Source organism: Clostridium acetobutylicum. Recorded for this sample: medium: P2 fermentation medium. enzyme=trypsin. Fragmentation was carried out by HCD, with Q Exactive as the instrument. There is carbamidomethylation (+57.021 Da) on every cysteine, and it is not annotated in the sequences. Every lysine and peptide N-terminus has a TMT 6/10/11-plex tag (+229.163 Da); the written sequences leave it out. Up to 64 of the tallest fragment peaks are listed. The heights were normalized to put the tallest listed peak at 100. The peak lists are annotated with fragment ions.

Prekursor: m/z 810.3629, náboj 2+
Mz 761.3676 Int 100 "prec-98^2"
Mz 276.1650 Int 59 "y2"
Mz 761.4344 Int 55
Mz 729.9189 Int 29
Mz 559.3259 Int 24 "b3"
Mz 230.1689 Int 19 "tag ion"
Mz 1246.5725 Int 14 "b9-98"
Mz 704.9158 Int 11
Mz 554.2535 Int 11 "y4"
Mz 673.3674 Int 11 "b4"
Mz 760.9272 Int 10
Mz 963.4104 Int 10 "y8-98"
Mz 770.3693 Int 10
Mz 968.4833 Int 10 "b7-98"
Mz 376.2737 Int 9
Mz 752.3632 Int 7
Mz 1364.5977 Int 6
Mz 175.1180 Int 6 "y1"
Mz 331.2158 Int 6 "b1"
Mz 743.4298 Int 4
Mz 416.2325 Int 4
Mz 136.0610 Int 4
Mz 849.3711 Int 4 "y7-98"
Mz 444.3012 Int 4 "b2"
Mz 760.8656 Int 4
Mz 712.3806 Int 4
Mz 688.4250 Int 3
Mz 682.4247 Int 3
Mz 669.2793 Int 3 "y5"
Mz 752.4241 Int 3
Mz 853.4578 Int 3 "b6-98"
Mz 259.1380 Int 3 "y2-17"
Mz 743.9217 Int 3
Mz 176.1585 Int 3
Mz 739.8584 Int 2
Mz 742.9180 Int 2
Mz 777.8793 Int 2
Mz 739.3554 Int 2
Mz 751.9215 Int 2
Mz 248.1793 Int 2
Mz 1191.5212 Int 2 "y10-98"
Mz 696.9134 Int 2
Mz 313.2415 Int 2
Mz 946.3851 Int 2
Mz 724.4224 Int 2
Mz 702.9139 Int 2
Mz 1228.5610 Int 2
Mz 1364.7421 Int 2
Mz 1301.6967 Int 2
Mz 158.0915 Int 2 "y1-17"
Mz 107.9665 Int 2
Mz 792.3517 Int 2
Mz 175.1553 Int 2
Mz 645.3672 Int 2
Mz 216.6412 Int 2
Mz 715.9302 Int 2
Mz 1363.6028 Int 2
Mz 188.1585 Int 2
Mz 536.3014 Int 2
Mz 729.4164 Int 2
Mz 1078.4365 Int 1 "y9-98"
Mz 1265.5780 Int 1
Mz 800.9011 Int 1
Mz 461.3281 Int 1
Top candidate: TIDNPT[Phospho]DYDTR [very strong]
Modified residues: phosphorylation on T6; Elemental formula: C62[13C]4H104N16[15N]O28P; Calculated monoisotopic mass: 1618.7079 Da; Mass error: +2.1 ppm; Intensity explained: 57%; Cleavages seen: 8 of 10; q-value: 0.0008; From protein: NADH-dependent butanol dehydrogenase (CA_C3392, Q97DT0); Taxon: Clostridium acetobutylicum; Observed mass: 1618.711 Da